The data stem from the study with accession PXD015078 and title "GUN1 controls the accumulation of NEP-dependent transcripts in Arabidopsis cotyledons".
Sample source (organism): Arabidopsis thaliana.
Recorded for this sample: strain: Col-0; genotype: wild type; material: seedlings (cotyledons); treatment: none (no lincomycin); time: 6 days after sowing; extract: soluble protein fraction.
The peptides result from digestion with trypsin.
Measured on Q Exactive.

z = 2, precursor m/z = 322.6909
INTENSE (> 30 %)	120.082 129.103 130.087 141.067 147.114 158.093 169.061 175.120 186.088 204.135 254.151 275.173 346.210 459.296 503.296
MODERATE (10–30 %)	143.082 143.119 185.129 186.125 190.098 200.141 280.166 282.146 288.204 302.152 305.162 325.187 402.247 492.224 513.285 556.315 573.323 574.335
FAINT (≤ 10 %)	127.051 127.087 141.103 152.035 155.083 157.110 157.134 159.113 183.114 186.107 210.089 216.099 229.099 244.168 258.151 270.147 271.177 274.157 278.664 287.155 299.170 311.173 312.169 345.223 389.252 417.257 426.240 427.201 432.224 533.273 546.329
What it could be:
- ANIAAGK	0.98
Mods: none | Elemental formula: C27H49N9O9 | Theoretical neutral mass: 643.3653 Da | Error: +3.0 ppm | Matched intensity: 51% | Bond coverage: 5 of 6 | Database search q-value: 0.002 | Protein's organism: Arabidopsis thaliana | Observed mass: 643.367 Da
Interpreted peaks:
275.173,y3
346.210,y4
129.103,y1-H2O
204.135,y2
186.088,b2
147.114,y1
169.061,b2-NH3
459.296,y5
158.093,a2
130.087,y1-NH3
556.315,y6-NH3
143.082,int AA
186.125,y2-H2O
282.146,b3-NH3
185.129,int IA
271.177,a3
299.170,b3
157.134,int IA-CO